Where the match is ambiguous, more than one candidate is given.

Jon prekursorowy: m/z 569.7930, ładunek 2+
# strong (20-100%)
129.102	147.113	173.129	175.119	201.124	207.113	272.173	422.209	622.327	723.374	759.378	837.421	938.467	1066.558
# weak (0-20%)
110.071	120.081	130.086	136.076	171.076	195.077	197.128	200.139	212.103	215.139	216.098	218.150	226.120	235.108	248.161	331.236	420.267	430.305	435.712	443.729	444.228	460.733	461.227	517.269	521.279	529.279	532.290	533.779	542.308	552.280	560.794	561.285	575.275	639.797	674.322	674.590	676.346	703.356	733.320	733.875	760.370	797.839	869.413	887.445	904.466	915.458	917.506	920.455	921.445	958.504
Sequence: SITNTTVC[Propionamide]TK
Estimated probability: 0.90
Modifications: propionamide on C8 | Chemical formula: C46H83N13O18S | Explained intensity: 51% | Bond coverage: 8 of 9 | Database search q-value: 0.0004 | Observed mass: 1137.571 Da
Peaks accounted for:
y1+ 147.113
y2+ 248.161
y3+ 422.209
y4+ 521.279
y5+ 622.327
y6+ 723.374
y7+ 837.421
y8+ 938.467
b2+ 201.124
b5+ 517.269
y1-H2O+ 129.102
y1-NH3+ 130.086
y8-H2O+ 920.455
y8-NH3+ 921.445
y8-H2O++ 460.733
y8-NH3++ 461.227
a2+ 173.129
prec-H2O++ 560.794
prec-NH3++ 561.285
internal IT-H2O 197.128
internal IT 215.139
internal TN 216.098

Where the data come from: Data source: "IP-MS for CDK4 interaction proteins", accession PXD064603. The sample is from Homo sapiens. Protease used: trypsin. The measurements used Orbitrap Fusion Lumos as the mass spectrometer and HCD for fragmentation.